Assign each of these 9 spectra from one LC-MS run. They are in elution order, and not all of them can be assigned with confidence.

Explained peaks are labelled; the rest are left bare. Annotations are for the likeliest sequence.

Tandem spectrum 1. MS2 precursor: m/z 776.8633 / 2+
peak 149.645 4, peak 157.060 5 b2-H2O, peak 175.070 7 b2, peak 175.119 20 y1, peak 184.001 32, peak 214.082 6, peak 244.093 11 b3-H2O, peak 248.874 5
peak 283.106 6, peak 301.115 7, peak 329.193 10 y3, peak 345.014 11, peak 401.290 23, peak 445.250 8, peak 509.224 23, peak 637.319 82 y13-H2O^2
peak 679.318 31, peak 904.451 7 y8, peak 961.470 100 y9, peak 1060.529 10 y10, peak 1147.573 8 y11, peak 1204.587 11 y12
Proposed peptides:
#1 SSSSGSVGESSSK[Carbamidomethyl]GPR, 0.70

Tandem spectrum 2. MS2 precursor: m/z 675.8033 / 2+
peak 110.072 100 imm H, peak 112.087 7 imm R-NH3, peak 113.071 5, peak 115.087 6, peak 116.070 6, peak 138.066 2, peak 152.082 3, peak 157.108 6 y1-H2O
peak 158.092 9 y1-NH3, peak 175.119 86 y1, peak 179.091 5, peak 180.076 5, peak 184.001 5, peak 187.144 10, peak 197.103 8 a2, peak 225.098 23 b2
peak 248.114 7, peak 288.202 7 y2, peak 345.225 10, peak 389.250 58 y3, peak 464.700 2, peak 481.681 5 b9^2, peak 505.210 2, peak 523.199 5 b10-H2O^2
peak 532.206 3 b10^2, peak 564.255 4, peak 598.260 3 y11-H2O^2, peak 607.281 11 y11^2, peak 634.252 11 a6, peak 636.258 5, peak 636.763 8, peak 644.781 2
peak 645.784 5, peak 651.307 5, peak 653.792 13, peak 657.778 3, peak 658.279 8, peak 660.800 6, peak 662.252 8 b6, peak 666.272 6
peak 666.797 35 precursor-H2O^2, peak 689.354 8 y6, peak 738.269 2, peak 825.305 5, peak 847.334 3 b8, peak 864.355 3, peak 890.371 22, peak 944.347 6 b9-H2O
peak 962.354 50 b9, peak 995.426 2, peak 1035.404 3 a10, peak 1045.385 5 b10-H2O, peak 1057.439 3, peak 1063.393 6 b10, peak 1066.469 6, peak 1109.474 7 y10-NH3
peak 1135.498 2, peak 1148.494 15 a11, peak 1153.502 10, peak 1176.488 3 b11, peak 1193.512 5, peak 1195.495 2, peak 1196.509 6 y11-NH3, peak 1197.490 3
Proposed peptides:
#1 HSASQEGQDTIR + a sodium ion in place of a proton (+21.982 Da) (site open), 0.90

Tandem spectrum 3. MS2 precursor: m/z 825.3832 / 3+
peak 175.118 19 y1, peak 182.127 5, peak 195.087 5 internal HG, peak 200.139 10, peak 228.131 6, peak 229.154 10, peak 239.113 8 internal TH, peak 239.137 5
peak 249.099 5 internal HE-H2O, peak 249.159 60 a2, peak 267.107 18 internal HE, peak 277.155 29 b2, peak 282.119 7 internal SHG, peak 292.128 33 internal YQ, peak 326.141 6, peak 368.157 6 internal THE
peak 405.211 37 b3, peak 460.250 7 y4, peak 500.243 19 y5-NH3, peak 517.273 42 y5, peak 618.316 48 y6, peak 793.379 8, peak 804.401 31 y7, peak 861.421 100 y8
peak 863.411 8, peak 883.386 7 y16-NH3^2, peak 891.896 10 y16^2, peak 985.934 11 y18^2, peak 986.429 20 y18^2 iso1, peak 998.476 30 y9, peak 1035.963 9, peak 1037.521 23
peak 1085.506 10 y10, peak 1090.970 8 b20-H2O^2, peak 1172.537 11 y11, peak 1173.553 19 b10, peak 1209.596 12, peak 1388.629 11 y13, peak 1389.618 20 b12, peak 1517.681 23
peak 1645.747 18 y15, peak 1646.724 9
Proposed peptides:
#1 LYQVSTHEQSESSHGWTGPSTR, 0.99
Chemical formula: C105H156N32O38 | Calculated monoisotopic mass: 2473.1258 Da | Precursor error: +0.8 ppm

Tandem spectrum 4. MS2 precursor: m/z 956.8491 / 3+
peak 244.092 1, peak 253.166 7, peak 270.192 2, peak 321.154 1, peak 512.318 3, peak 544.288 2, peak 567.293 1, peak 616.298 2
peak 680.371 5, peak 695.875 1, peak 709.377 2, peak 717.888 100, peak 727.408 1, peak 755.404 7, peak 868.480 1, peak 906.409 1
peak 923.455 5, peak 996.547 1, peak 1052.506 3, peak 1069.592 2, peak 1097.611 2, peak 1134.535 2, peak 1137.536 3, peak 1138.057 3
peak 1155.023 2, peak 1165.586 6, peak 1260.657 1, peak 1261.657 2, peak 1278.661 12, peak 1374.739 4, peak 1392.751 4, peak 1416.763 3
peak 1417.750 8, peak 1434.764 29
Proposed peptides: unassigned

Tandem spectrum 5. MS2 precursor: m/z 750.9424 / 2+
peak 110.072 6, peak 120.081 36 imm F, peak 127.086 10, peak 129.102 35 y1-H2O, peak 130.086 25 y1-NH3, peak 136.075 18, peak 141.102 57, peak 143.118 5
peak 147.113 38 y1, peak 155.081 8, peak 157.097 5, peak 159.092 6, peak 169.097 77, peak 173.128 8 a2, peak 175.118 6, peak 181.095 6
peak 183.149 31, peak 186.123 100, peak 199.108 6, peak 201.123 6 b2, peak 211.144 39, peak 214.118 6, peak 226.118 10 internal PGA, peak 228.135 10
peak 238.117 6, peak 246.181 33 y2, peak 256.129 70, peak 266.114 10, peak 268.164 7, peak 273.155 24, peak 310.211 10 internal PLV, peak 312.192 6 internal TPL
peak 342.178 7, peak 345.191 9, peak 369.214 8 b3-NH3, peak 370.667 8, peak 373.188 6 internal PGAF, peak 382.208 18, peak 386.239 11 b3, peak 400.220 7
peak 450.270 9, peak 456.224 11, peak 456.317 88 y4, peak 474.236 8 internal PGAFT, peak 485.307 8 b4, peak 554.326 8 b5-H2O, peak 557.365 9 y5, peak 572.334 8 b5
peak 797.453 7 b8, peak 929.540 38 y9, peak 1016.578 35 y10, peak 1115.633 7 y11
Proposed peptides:
#1 ISK[Carbamidomethyl]VSPGAFTPLVK, 0.90
Chemical formula: C70H117N17O19 | Calculated monoisotopic mass: 1499.8712 Da | Precursor error: -0.6 ppm

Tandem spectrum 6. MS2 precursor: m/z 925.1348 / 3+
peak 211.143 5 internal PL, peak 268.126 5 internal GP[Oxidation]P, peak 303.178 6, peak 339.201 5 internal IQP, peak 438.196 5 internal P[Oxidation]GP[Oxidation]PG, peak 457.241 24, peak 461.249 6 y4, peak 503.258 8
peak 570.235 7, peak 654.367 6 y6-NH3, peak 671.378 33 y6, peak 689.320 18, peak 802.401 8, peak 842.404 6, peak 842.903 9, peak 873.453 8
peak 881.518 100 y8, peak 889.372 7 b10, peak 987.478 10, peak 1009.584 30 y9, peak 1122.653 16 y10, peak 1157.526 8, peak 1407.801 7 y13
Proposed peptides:
#1 GEAGHP[Oxidation]GP[Oxidation]PGPP[Oxidation]GPP[Oxidation]GEVIQPLPIQASR, 0.15
#2 GEAGHP[Oxidation]GPP[Oxidation]GP[Oxidation]P[Oxidation]GPPGEVIQPLPIQASR, 0.15

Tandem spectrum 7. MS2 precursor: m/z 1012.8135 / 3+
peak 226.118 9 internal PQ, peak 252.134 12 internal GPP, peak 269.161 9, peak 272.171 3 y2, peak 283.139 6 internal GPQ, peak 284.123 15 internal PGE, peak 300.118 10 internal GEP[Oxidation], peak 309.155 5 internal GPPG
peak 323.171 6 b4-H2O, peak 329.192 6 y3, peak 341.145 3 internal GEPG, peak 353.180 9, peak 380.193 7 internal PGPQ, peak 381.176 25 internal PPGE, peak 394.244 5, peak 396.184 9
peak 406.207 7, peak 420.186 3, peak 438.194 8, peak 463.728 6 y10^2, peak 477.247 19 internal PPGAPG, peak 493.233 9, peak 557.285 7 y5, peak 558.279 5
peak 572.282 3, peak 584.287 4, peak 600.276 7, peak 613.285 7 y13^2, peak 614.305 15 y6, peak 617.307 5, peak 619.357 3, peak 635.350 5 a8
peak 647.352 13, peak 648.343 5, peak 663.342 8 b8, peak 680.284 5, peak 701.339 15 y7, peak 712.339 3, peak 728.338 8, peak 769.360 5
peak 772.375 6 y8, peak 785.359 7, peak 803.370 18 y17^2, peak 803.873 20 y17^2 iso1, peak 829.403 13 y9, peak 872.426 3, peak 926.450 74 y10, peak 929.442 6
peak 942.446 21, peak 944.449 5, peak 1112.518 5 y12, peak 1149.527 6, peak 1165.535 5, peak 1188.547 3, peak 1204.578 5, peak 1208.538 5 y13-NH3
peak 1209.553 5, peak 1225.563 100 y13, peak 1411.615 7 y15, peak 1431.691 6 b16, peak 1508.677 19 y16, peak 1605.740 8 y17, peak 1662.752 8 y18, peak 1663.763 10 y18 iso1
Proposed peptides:
#1 GLP[Oxidation]GPPGAPGPQGFQGPPGEP[Oxidation]GEPGASGPMGPR, 0.25
#2 GLPGPPGAP[Oxidation]GPQGFQGPPGEP[Oxidation]GEPGASGPMGPR, 0.10

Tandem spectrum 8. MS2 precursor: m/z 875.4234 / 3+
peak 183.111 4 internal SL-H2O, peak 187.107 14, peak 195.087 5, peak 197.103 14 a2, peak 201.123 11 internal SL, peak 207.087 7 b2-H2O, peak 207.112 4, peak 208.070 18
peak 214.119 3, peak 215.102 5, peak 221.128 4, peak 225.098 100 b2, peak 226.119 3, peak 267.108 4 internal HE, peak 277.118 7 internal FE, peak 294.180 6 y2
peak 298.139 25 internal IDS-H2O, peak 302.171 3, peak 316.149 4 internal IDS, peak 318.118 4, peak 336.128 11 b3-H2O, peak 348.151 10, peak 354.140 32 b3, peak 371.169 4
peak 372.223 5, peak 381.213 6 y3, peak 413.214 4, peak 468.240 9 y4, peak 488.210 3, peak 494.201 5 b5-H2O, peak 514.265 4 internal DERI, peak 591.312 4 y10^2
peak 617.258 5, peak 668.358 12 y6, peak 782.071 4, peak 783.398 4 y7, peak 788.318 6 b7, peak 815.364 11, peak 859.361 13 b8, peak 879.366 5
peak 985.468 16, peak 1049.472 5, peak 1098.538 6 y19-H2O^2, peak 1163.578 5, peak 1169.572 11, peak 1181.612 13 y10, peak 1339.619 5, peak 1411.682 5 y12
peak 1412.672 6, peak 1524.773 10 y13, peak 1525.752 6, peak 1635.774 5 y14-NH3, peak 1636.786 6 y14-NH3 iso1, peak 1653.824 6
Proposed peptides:
#1 SHEGTFEAIQLDDERIDSLSSFK, 0.99
Chemical formula: C113H174N30O42 | Calculated monoisotopic mass: 2623.2402 Da | Precursor error: +3.1 ppm

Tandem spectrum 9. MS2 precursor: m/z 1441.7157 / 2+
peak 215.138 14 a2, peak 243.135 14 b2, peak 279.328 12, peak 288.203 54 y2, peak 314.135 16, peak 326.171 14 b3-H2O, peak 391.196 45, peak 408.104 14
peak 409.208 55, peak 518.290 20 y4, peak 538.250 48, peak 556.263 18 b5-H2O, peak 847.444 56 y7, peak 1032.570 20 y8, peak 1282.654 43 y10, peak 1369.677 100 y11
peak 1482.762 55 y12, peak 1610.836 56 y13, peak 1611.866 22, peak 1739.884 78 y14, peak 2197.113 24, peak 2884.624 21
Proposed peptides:
#1 ELTTEIDNNIEQISSYK[Carbamidomethyl]SEITELR, 0.40

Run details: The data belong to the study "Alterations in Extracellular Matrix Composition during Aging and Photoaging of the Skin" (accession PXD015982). Taxon: Homo sapiens. The study examines how intrinsic aging and photoaging change the proteomic composition of the human dermal extracellular matrix. Skin from six donors in two groups (likely young and aged) was sampled at the hip, the inner arm (sun-protected) and the forearm (sun-exposed). Each sample was split into sequential cellular, soluble ECM and insoluble ECM fractions, which were analysed separately. The sample: material: skin, forearm (sun-exposed). Enzyme used for proteolysis: trypsin. Data were collected on LTQ Orbitrap Velos.